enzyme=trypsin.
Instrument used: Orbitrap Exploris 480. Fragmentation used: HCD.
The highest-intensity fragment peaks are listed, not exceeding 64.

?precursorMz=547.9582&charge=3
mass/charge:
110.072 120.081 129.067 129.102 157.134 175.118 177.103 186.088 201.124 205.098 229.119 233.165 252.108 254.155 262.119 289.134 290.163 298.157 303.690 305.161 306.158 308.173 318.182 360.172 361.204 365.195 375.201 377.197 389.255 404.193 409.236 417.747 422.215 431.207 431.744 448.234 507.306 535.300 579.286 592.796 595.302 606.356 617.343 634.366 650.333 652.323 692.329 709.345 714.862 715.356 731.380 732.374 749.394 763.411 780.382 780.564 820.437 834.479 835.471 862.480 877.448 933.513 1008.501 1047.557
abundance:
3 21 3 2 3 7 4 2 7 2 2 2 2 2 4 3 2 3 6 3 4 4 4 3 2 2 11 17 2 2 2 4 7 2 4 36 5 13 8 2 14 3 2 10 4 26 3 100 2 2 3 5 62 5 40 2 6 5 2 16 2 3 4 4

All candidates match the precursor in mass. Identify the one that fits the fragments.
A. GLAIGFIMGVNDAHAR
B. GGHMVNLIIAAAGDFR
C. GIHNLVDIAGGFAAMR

C
Ion types: b and y; matched: 1 for A, 5 for B and 20 for C.

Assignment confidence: confident
Assigned peaks:
  110.07 imm. H
  120.08 imm. F
  129.07 internal AG
  175.12 y1
  177.10 internal GF-CO
  186.09 internal AGG
  201.12 internal DI-CO
  205.10 internal GF
  229.12 internal DI
  252.11 internal HN
  262.12 internal GGF
  289.13 y2-NH3
  290.16 b3-H2O
  298.16 y5²⁺
  306.16 y2
  308.17 b3
  360.17 y3-NH3
  365.20 internal IHN
  375.20 b7²⁺
  377.20 y3
  422.22 b4
  431.21 y4-NH3
  431.74 b8²⁺
  448.23 y4
  507.31 a5
  535.30 b5
  595.30 y5
  617.34 b6-NH3
  634.37 b6
  652.32 y6
  709.35 y7
  731.38 b7-H2O
  732.37 b7-NH3
  749.39 b7
  780.38 y8
  834.48 a8
  862.48 b8
  933.51 b9
  1008.50 y10
  1047.56 b11